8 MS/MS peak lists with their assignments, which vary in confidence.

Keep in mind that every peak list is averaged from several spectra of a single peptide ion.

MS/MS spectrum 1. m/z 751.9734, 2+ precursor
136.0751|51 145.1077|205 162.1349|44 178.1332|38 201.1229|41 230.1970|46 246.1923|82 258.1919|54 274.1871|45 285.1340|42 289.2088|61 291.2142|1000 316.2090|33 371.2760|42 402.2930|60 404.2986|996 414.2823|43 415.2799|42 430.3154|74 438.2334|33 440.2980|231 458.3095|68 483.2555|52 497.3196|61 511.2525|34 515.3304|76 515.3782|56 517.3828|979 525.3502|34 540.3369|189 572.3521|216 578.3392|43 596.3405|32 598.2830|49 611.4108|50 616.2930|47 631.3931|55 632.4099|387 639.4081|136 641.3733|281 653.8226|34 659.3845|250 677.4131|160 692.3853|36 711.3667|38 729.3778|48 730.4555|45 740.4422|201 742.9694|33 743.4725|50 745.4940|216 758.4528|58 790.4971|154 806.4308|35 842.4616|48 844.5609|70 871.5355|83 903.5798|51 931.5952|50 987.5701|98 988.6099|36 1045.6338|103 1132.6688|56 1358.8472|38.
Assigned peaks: 291.2142 y_1 +K(+144.10), 404.2986 y_2 +I, 517.3828 y_3 +I, 632.4099 y_4 +D, 745.4940 y_5 +L, 844.5609 y_6 +V, 931.5952 y_7 +S, 988.6099 y_8 +G, 1045.6338 y_9 +G, 1132.6688 y_10 +S, 258.1919 b_1 +(+144.10)-L, 371.2760 b_2 +L, 458.3095 b_3 +S, 515.3304 b_4 +G, 572.3521 b_5 +G, 659.3845 b_6 +S, 758.4528 b_7 +V, 871.5355 b_8 +L, 274.1871 y_1-NH3, 440.2980 b_3-H2O, 497.3196 b_4-H2O, 641.3733 b_6-H2O, 740.4422 b_7-H2O, 230.1970 a_1, 430.3154 a_3, 631.3931 a_6, 730.4555 a_7, 742.9694 precursor-H2O²⁺, 201.1229 internal LS, 145.1077 cleaved tag, 743.4725 precursor-H2O²⁺ isotope
Putative IDs:
- (+144.10)-LLSGGSVLDIIK(+144.10), very strong, 99%
Modifications: an iTRAQ 4-plex tag on the N-terminus and an iTRAQ 4-plex tag on K12

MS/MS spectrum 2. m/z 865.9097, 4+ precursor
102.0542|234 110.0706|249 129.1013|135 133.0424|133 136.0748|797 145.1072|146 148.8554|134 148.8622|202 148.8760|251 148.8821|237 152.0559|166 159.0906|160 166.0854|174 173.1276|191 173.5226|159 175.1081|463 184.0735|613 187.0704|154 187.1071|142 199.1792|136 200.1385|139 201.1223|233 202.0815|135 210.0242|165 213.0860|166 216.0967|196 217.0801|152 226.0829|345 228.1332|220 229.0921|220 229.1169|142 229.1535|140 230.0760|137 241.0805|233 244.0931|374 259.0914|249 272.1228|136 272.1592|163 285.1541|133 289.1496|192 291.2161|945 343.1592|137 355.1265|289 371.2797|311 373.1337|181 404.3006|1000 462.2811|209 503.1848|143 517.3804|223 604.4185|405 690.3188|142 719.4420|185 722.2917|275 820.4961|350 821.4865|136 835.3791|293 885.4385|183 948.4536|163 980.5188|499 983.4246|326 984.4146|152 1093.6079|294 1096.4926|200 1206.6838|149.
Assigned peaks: 291.2161 y_1 +K(+144.10), 404.3006 y_2 +L, 517.3804 y_3 +I, 604.4185 y_4 +S, 719.4420 y_5 +D, 820.4961 y_6 +T, 980.5188 y_7 +C(+57.02), 1093.6079 y_8 +I, 1206.6838 y_9 +I, 371.2797 b_2 +(+144.10)-II, 983.4246 b_7, 1096.4926 b_8 +L, 885.4385 b_7-H3PO4, 343.1592 internal ENV, 355.1265 internal EEN-H2O, 373.1337 internal EEN, 102.0542 immonium E, 133.0424 immonium C(cam), 145.1072 cleaved tag, 821.4865 y_6 isotope, 984.4146 b_7 isotope
Putative IDs:
- (+144.10)-IIS(+79.97)SDNELGEENEEEENVIIC(+57.02)TDSILK(+144.10), weak, 45%
- (+144.10)-IISS(+79.97)DNELGEENEEEENVIIC(+57.02)TDSILK(+144.10), weak, 45%

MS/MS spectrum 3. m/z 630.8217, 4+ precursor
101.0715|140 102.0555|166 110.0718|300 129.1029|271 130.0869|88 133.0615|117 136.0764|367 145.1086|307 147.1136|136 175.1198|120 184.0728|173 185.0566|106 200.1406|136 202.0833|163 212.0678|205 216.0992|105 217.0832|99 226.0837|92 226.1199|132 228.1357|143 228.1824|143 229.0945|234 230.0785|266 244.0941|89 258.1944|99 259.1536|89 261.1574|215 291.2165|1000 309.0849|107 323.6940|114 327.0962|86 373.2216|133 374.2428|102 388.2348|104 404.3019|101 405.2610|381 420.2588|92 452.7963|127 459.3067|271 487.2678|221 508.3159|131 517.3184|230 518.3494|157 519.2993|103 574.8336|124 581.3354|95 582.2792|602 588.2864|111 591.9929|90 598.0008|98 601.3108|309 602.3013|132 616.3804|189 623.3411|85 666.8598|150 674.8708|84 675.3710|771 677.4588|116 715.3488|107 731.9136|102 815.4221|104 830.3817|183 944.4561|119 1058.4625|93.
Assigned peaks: 291.2165 y_1 +K(+144.10), 677.4588 y_3 +NK(+144.10), 452.7963 y_5²⁺ +NI, 517.3184 y_6²⁺ +E, 574.8336 y_7²⁺ +D, 675.3710 y_9²⁺ +SN, 731.9136 y_10²⁺ +I, 258.1944 b_1 +(+144.10)-I, 373.2216 b_2 +D, 487.2678 b_3 +N, 601.3108 b_4 +N, 715.3488 b_5 +N, 830.3817 b_6 +D, 1058.4625 b_8 +NN, 508.3159 y_6-H2O²⁺, 623.3411 y_8-NH3²⁺, 666.8598 y_9-NH3²⁺, 102.0555 immonium E, 145.1086 cleaved tag
Putative IDs:
- (+144.10)-IDNNNDNNISNDENINK(+144.10)K(+144.10), very strong, 98%
Modifications: an iTRAQ 4-plex tag on the N-terminus, an iTRAQ 4-plex tag on K17 and an iTRAQ 4-plex tag on K18

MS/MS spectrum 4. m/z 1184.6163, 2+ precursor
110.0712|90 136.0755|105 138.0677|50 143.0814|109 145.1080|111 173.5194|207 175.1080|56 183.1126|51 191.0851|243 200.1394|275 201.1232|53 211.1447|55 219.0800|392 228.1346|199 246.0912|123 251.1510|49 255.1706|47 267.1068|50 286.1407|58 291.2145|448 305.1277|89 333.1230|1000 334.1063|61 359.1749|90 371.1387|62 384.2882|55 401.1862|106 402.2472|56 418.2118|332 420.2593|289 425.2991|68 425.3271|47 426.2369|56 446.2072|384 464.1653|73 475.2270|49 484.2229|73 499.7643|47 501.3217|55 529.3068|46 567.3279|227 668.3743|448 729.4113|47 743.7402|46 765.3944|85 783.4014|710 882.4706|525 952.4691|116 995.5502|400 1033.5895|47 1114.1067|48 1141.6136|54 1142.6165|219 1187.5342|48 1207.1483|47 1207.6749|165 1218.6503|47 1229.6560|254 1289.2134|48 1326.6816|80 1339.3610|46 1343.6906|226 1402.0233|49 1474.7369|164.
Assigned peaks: 291.2145 y_1 +K(+144.10), 420.2593 y_2 +E, 567.3279 y_3 +F, 668.3743 y_4 +T, 783.4014 y_5 +D, 882.4706 y_6 +V, 995.5502 y_7 +L, 1142.6165 y_8 +F, 1229.6560 y_9 +S, 1343.6906 y_10 +N, 402.2472 y_2-H2O, 1326.6816 y_10-NH3, 145.1080 cleaved tag
Putative IDs:
- (+144.10)-K(+144.10)SM(+15.99)NIM(+15.99)NSFLVDTFEK(+144.10), very strong, 98%
Modifications: an iTRAQ 4-plex tag on the N-terminus, an iTRAQ 4-plex tag on K1, oxidation on M3, oxidation on M6 and an iTRAQ 4-plex tag on K16

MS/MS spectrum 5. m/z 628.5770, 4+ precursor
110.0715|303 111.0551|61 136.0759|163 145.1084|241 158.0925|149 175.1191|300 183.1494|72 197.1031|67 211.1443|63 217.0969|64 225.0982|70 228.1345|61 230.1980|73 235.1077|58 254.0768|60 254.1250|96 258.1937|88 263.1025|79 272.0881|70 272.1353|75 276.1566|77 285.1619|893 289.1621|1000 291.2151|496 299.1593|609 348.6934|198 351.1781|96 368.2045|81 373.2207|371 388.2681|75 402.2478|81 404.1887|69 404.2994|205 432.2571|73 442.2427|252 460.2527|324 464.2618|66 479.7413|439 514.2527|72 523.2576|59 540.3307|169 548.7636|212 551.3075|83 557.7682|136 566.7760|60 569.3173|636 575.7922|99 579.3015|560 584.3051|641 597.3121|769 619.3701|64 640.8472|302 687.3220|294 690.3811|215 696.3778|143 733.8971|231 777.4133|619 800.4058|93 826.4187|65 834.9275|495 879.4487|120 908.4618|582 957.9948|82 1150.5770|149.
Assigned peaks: 175.1191 y_1 +R, 289.1621 y_3 +GG, 404.1887 y_4 +D, 687.3220 y_6 +PW, 800.4058 y_7 +L, 584.3051 y_10²⁺ +PNR, 640.8472 y_11²⁺ +L, 690.3811 y_12²⁺ +V, 733.8971 y_13²⁺ +S, 777.4133 y_14²⁺ +S, 834.9275 y_15²⁺ +D, 908.4618 y_16²⁺ +F, 957.9948 y_17²⁺ +V, 258.1937 b_1 +(+144.10)-I, 373.2207 b_2 +D, 460.2527 b_3 +S, 597.3121 b_4 +H, 299.1593 b_4²⁺, 696.3778 b_5 +V, 348.6934 b_5²⁺, 479.7413 b_7²⁺ +FD, 523.2576 b_8²⁺ +S, 566.7760 b_9²⁺ +S, 158.0925 y_1-NH3, 272.1353 y_3-NH3, 1150.5770 y_10-NH3, 575.7922 y_10-NH3²⁺, 826.4187 y_15-NH3²⁺, 442.2427 b_3-H2O, 579.3015 b_4-H2O, 514.2527 b_8-H2O²⁺, 557.7682 b_9-H2O²⁺, 230.1980 a_1, 432.2571 a_3, 569.3173 a_4, 183.1494 internal LP-CO, 197.1031 internal SH-CO, 211.1443 internal LP, 225.0982 internal SH, 235.1077 internal FD-CO, 263.1025 internal FD, 368.2045 internal PNR, 110.0715 immonium H, 145.1084 cleaved tag
Putative IDs:
- (+144.10)-IDSHVFDSSVLPNRLPWDGGR, very strong, 99%
Modifications: an iTRAQ 4-plex tag on the N-terminus

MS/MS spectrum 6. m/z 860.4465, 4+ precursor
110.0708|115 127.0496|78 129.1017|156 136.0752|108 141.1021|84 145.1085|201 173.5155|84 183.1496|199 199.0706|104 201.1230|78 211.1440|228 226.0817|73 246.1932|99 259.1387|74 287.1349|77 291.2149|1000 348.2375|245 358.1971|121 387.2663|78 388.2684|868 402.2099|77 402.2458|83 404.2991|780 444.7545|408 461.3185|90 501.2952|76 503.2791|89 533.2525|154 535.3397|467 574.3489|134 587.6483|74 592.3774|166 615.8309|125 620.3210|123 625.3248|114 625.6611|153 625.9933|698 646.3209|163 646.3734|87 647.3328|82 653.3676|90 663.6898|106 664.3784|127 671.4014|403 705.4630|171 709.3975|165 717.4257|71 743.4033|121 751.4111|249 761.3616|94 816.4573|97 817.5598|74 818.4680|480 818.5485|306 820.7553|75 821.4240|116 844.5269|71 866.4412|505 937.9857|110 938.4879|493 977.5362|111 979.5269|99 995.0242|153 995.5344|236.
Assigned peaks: 291.2149 y_1 +K(+144.10), 404.2991 y_2 +L, 535.3397 y_3 +M, 664.3784 y_4 +E, 751.4111 y_5 +S, 866.4412 y_6 +D, 979.5269 y_7 +I, 444.7545 b_5²⁺, 501.2952 b_6²⁺ +I, 615.8309 b_8²⁺ +ND, 816.4573 b_10²⁺ +K(+144.10)E, 587.6483 b_11³⁺ +E, 938.4879 b_12²⁺ +D, 625.9933 b_12³⁺, 995.0242 b_13²⁺ +I, 663.6898 b_13³⁺, 820.7553 b_17³⁺, 646.3734 y_4-H2O, 402.2458 internal K(+144.10)E, 646.3209 internal DK(+144.10)EE, 145.1085 cleaved tag, 647.3328 internal DK(+144.10)EE isotope, 995.5344 b_13²⁺ isotope
Putative IDs:
- (+144.10)-LK(+144.10)ENDINDK(+144.10)EEDILENDIDSEMLK(+144.10), very strong, 99%
Modifications: an iTRAQ 4-plex tag on the N-terminus, an iTRAQ 4-plex tag on K2, an iTRAQ 4-plex tag on K9 and an iTRAQ 4-plex tag on K24

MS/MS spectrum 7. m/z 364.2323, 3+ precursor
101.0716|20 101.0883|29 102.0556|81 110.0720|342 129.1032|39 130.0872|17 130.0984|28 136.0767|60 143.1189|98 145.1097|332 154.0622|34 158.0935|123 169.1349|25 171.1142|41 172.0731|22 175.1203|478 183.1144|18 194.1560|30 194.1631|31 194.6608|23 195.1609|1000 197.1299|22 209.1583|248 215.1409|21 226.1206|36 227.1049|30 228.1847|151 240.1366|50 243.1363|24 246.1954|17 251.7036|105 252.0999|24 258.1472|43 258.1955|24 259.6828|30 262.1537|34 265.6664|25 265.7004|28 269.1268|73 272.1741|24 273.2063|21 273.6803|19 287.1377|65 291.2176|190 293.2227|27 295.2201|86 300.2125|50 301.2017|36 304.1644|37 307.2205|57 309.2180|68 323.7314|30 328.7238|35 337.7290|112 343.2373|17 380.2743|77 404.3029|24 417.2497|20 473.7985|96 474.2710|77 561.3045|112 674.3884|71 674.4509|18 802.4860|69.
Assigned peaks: 175.1203 y_1 +R, 304.1644 y_2 +E, 417.2497 y_3 +L, 474.2710 y_4 +G, 561.3045 y_5 +S, 674.3884 y_6 +L, 209.1583 b_1²⁺ +(+144.10)-K(+144.10), 265.7004 b_2²⁺ +L, 309.2180 b_3²⁺ +S, 674.4509 b_4 +G, 337.7290 b_4²⁺, 158.0935 y_1-NH3, 287.1377 y_2-NH3, 300.2125 b_3-H2O²⁺, 328.7238 b_4-H2O²⁺, 240.1366 internal LSG-H2O, 258.1472 internal LSG, 102.0556 immonium E, 145.1097 cleaved tag
Putative IDs:
- (+144.10)-K(+144.10)LSGLER, very strong, 99%
Modifications: an iTRAQ 4-plex tag on the N-terminus and an iTRAQ 4-plex tag on K1

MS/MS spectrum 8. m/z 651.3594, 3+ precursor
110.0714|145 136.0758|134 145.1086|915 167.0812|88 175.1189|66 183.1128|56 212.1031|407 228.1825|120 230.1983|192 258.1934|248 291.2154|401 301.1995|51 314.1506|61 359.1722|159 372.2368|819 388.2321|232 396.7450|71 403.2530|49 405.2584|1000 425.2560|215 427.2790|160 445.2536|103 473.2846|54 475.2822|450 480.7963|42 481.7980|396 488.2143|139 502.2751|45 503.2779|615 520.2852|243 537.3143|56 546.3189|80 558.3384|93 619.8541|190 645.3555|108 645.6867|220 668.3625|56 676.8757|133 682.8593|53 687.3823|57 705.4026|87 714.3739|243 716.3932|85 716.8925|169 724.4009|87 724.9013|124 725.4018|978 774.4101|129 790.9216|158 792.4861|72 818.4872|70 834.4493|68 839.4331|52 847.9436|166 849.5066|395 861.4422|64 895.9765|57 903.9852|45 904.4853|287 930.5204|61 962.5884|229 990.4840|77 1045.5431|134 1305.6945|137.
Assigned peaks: 291.2154 y_1 +K(+144.10), 405.2584 y_2 +N, 520.2852 y_3 +D, 792.4861 y_4 +K(+144.10), 396.7450 y_4²⁺, 849.5066 y_5 +G, 425.2560 y_5²⁺, 962.5884 y_6 +L, 481.7980 y_6²⁺, 546.3189 y_7²⁺ +E, 619.8541 y_8²⁺ +F, 676.8757 y_9²⁺ +N, 725.4018 y_10²⁺ +P, 790.9216 y_11²⁺ +M, 847.9436 y_12²⁺ +N, 258.1934 b_1 +(+144.10)-L, 372.2368 b_2 +N, 503.2779 b_3 +M, 714.3739 b_5 +PN, 861.4422 b_6 +F, 990.4840 b_7 +E, 716.8925 b_10²⁺ +LGK(+144.10), 774.4101 b_11²⁺ +D, 388.2321 y_2-NH3, 502.2751 y_3-H2O, 473.2846 y_6-NH3²⁺, 537.3143 y_7-H2O²⁺, 668.3625 y_9-NH3²⁺, 716.3932 y_10-H2O²⁺, 839.4331 y_12-NH3²⁺, 230.1983 a_1, 475.2822 a_3, 645.3555 precursor-H2O³⁺, 645.6867 precursor-NH3³⁺, 212.1031 internal PN, 359.1722 internal PNF, 445.2536 internal GK(+144.10)D, 488.2143 internal PNFE, 558.3384 internal LGK(+144.10)D, 145.1086 cleaved tag
Putative IDs:
- (+144.10)-LNMPNFELGK(+144.10)DNK(+144.10), very strong, 99%
Modifications: an iTRAQ 4-plex tag on the N-terminus, an iTRAQ 4-plex tag on K10 and an iTRAQ 4-plex tag on K13

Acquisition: Sample species: Plasmodium falciparum. The experiment used HCD for fragmentation.